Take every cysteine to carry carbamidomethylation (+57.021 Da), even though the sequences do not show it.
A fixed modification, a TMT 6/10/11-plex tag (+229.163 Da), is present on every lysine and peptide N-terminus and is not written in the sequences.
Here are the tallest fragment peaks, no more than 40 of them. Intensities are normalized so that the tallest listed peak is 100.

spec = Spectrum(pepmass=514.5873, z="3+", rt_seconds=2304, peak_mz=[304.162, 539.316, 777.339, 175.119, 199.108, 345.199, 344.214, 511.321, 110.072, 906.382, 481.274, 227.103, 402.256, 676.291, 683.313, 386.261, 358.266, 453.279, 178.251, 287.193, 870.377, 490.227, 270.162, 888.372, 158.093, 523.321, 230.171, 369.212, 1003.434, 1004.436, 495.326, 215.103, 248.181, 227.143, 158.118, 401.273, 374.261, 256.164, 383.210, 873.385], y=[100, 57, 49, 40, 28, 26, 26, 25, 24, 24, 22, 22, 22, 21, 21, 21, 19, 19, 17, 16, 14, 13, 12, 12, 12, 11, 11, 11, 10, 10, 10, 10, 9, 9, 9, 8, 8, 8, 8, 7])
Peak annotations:
175.119 y1
304.162 y2
490.227 y4
676.291 y6
777.339 y7
906.382 y8
1003.434 y9
287.193 b1
386.261 b2
539.316 b3
270.162 b3++
383.210 b5++
158.093 y1-NH3
888.372 y8-H2O
358.266 a2
511.321 a3
199.108 int PE-CO
227.103 int PE
110.072 H immonium
230.171 tag ion
1004.436 y9 13C
Proposed peptide: GVH(+15.99)PETGEADER [75%]
Precursor neutral mass: 1540.740 Da

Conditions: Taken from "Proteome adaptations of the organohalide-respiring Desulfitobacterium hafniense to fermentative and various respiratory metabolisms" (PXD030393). The sample analysed here came from Desulfitobacterium hafniense DCB-2. Recorded for this sample: strain: DCB-2; material: cells; extract: OFF-Gel peptide fraction; fraction: 02. The digestion used trypsin. Instrument: Orbitrap Fusion Lumos (fragmentation by HCD).